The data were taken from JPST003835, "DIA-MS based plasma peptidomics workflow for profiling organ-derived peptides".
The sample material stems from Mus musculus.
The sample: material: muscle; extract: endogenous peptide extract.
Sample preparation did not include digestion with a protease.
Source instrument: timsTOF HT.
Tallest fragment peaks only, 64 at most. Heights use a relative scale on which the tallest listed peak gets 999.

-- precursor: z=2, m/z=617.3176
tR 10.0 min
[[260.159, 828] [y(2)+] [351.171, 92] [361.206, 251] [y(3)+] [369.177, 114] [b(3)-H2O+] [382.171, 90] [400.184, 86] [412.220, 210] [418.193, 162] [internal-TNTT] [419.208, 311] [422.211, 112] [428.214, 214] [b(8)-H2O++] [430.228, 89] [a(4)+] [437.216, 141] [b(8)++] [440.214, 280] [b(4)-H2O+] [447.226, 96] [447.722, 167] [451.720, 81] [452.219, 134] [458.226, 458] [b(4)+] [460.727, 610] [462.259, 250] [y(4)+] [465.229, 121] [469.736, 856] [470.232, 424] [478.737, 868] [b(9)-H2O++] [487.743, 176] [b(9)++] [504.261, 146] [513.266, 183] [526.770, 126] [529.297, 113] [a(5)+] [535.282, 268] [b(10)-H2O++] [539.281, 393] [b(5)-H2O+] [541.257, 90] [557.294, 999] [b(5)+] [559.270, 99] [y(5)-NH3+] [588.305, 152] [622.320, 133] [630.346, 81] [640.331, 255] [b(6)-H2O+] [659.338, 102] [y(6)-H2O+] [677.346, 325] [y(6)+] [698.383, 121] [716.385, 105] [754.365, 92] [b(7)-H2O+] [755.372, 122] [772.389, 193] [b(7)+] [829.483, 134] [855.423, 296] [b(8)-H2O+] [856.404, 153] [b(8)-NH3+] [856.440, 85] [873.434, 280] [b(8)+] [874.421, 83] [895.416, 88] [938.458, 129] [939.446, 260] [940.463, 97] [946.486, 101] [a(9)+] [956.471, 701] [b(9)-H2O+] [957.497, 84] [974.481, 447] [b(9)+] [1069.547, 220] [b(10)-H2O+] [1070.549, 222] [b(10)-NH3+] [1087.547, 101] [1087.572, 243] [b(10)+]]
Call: EEKAVTNTTLQ
Estimated confidence: almost certain
Precursor error: -3.4 ppm
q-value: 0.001
Source protein: Protein phosphatase 1 regulatory subunit 3A (Ppp1r3a, Q99MR9)
Neutral mass: 1232.621 Da
Order taken from the database: E1-A4, T6-N7